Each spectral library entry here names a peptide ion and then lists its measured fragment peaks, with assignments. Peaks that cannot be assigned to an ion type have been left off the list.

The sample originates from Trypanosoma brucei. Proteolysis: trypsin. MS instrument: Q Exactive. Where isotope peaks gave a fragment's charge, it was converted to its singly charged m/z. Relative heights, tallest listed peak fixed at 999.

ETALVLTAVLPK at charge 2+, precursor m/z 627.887
1. 1024.670 114 "y10"
2. 953.639 145 "y9"
3. 840.555 745 "y8"
4. 741.490 999 "y7"
5. 496.278 126 "b5-H2O"
6. 456.320 101 "y4"
7. 415.218 149 "b4"
8. 397.208 423 "b4-H2O"
9. 385.246 382 "int TALV"
10. 357.250 525 "y3"
11. 302.135 457 "b3"
12. 286.177 150 "int TAL"
13. 284.124 534 "b3-H2O"
14. 272.160 146 "int TAV"
15. 268.167 94 "int TAL-H2O"
16. 244.166 886 "y2"
17. 231.098 112 "b2"
18. 226.155 99 "y2-H2O"
19. 215.139 167 "int LT"
20. 213.160 128 "int LV"
21. 213.087 371 "b2-H2O"
22. 211.144 94 "int LP"
23. 203.103 106 "a2"
24. 197.128 136 "int LT-H2O"
25. 185.165 196 "int LV-CO"
26. 185.129 130 "int AL"
27. 183.150 128 "int LP-CO"
28. 173.093 130 "int TA"
29. 171.113 123 "int AV"
30. 157.134 110 "int AL-CO"
31. 147.113 211 "y1"
32. 130.087 107 "y1-NH3"
33. 129.103 340 "y1-H2O"
34. 102.055 126 "a1"
Certainty: very strong, 99%

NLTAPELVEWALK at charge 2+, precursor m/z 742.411
1. 1256.677 213 "y11"
2. 1155.635 184 "y10"
3. 1084.604 999 "y9"
4. 858.505 73 "y7"
5. 754.373 61 "int PELVEW"
6. 745.423 31 "y6"
7. 722.366 23 "b7-NH3"
8. 646.352 99 "y5"
9. 568.296 61 "int PELVE"
10. 517.313 158 "y4"
11. 439.257 59 "int PELV"
12. 382.206 139 "b4-H2O"
13. 340.186 125 "int PEL"
14. 331.234 29 "y3"
15. 329.182 94 "b3"
16. 311.172 441 "b3-H2O"
17. 260.197 103 "y2"
18. 228.134 465 "b2"
19. 227.103 134 "int PE"
20. 215.139 40 "int LT"
21. 211.107 76 "b2-NH3"
22. 200.140 851 "a2"
23. 169.097 66 "int AP"
24. 159.092 34 "imm W"
25. 147.113 94 "y1"
26. 141.103 26 "int AP-CO"
27. 130.087 22 "y1-NH3"
28. 129.102 122 "y1-H2O"
29. 102.055 37 "imm E"
Certainty: very strong, 99%

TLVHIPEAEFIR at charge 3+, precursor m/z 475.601
1. 974.531 212 "y8"
2. 861.449 950 "y7"
3. 764.387 120 "y6"
4. 746.380 74 "y6-H2O"
5. 635.351 469 "y5"
6. 451.267 289 "b4"
7. 435.272 359 "y3"
8. 431.227 89 "y7++"
9. 350.219 455 "int LVH"
10. 288.202 206 "y2"
11. 215.139 198 "b2"
12. 197.129 104 "b2-H2O"
13. 187.144 772 "a2"
14. 175.119 572 "y1"
15. 120.081 999 "imm F"
16. 110.072 436 "imm H"
17. 102.056 162 "imm E"
Certainty: very strong, 99%

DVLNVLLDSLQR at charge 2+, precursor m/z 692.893
1. 1057.604 407 "y9"
2. 943.557 243 "y8"
3. 844.491 999 "y7"
4. 731.407 568 "y6"
5. 618.321 388 "y5"
6. 541.299 108 "b5"
7. 503.295 429 "y4"
8. 442.230 163 "b4"
9. 328.188 147 "b3"
10. 327.202 101 "int VLN"
11. 303.178 21 "y2"
12. 286.152 37 "y2-NH3"
13. 228.134 235 "int LN"
14. 215.103 448 "b2"
15. 214.119 39 "int NV"
16. 213.161 20 "int VL"
17. 201.124 35 "int SL"
18. 187.108 443 "a2"
19. 186.123 43 "int NV-CO"
20. 183.112 48 "int SL-H2O"
21. 175.120 251 "y1"
22. 173.129 19 "int SL-CO"
23. 101.072 18 "imm Q"
Certainty: very strong, 99%